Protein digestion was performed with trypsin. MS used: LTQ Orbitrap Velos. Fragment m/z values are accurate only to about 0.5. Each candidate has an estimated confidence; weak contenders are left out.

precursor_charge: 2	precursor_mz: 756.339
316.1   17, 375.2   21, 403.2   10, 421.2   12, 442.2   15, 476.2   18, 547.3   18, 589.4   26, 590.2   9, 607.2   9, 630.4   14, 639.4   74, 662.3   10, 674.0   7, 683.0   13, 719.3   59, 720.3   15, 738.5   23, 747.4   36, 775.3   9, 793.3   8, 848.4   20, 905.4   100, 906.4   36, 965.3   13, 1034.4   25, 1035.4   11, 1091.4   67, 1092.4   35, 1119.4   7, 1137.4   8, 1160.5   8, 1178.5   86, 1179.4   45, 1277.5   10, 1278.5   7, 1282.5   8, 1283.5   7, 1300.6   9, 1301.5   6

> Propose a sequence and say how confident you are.
FSVSGEGEGDATYGK[+8.0142]
Certainty: 99%

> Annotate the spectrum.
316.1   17 b3-H2O, 375.2   21 y3, 403.2   10 b4-H2O, 421.2   12 b4, 442.2   15 ?, 476.2   18 y4, 547.3   18 y5, 589.4   26 ?, 590.2   9 ?, 607.2   9 b6, 630.4   14 y13-H2O 2+, 639.4   74 y13 2+, 662.3   10 y6, 674.0   7 y14-H2O 2+, 683.0   13 y14 2+, 719.3   59 y7, 720.3   15 y7 M+1, 738.5   23 ?, 747.4   36 p-H2O 2+, 775.3   9 b8-H2O, 793.3   8 b8, 848.4   20 y8, 905.4   100 y9, 906.4   36 y9 M+1, 965.3   13 b10, 1034.4   25 y10, 1035.4   11 y10 M+1, 1091.4   67 y11, 1092.4   35 y11 M+1, 1119.4   7 b12-H2O, 1137.4   8 b12, 1160.5   8 y12-H2O, 1178.5   86 y12, 1179.4   45 y12 M+1, 1277.5   10 y13, 1278.5   7 y13 M+1, 1282.5   8 b13-H2O, 1283.5   7 ?, 1300.6   9 b13, 1301.5   6 b13 M+1

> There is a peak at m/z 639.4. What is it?
That's y13 2+ at m/z 639.4, in other words the last 13 residues (VSGEGEGDATYGK), charge 2+.

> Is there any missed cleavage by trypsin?
None present.

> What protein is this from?
Green fluorescent protein (GFP, P42212, Aequorea victoria), residues 27 to 41.

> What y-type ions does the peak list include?
y3, y4, y5, y6, y7, y8, y9, y10, y11, y12, y13 and y14.